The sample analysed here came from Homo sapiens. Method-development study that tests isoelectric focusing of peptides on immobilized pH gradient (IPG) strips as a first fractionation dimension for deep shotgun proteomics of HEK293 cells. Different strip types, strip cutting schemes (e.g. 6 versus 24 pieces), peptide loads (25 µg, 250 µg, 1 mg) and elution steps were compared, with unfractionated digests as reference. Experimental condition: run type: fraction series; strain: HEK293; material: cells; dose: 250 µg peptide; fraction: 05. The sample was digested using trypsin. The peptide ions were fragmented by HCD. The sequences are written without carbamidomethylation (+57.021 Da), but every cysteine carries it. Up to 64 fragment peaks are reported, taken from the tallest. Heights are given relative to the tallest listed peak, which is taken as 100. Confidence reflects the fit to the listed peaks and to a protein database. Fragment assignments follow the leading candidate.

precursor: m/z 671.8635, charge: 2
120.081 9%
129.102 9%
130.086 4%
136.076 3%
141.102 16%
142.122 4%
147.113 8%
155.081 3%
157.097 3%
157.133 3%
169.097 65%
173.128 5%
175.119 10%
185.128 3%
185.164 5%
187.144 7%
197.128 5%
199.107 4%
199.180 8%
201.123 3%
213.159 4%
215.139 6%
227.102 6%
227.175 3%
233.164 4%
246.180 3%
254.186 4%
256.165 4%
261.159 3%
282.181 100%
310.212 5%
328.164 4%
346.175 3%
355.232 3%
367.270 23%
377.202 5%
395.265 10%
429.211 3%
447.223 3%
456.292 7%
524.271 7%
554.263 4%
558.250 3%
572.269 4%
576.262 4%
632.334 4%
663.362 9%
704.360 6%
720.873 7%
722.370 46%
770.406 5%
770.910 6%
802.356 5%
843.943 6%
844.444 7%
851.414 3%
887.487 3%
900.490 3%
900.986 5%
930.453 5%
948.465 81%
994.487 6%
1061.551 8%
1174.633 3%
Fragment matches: 147.113 (y1), 377.202 (y3), 524.271 (y4), 722.370 (y6), 851.414 (y7), 948.465 (y8), 1061.551 (y9), 1174.633 (y10), 169.097 (b2), 282.181 (b3), 395.265 (b4), 129.102 (y1-H2O), 130.086 (y1-NH3), 704.360 (y6-H2O), 930.453 (y8-H2O), 141.102 (a2), 254.186 (a3), 367.270 (a4), 157.133 (int. AL-CO), 185.128 (int. AL), 199.107 (int. PT), 199.180 (int. LI-CO), 227.102 (int. PQ(+0.98)), 227.175 (int. LI), 328.164 (int. PTF-H2O), 346.175 (int. PTF), 447.223 (int. PTFT), 572.269 (int. PQ(+0.98)PTF), 576.262 (int. PTFTE), 120.081 (immonium F)
Best match: PALIPQ(+0.98)PTFTEK, 0.99
Modifications: deamidation on Q6
Chemical formula: C63H99N13O19
Explained intensity: 74%
Cleavages seen: 8 of 11
Protein match: Nuclear pore complex protein Nup107 (NUP107, P57740)
Order taken from the database: P1-A2, P7-T8, T10-E11